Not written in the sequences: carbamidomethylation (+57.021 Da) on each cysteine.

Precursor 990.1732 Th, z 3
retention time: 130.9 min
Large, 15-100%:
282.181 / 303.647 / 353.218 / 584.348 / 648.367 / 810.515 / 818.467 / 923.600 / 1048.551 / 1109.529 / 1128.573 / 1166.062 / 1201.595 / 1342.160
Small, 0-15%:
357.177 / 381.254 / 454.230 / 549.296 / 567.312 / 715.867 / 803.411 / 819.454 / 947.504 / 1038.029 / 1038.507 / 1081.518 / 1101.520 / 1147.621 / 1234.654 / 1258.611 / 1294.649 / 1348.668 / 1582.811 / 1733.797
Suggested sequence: VGEPAIAIGSPLGSDYANSVTEGIVSSLSR and a sodium ion in place of a proton (+21.982 Da), position not fixed by the fragments
Assignment confidence: low, 40%
Measured neutral mass: 2967.498 Da
Annotated peaks: 282.18 int PAI, 353.22 int PAIA, 454.23 b5, 549.30 y5, 567.31 b6, 648.37 y6, 818.47 y8, 947.50 y9, 1048.55 y10, 1109.53 y22 2+, 1147.62 y11, 1166.06 y23 2+, 1201.60 y24 2+, 1234.65 y12, 1342.16 y27 2+, 1582.81 y15

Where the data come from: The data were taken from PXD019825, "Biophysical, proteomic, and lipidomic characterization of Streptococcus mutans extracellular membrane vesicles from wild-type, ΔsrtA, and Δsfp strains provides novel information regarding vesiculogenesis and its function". The sample comes from Streptococcus mutans serotype C. Streptococcus mutans wild type and deletion mutants of sortase A and the 4'-phosphopantetheinyl transferase Sfp were compared. These runs are the proteomes of cytoplasmic membrane preparations from each strain. The design tests how the gene deletions change the membrane proteome. The sample: material: cytoplasmic membrane; medium: Terleckyj defined medium; genotype: sfp deletion. The protease here was trypsin. Note that the instrument was Q Exactive HF.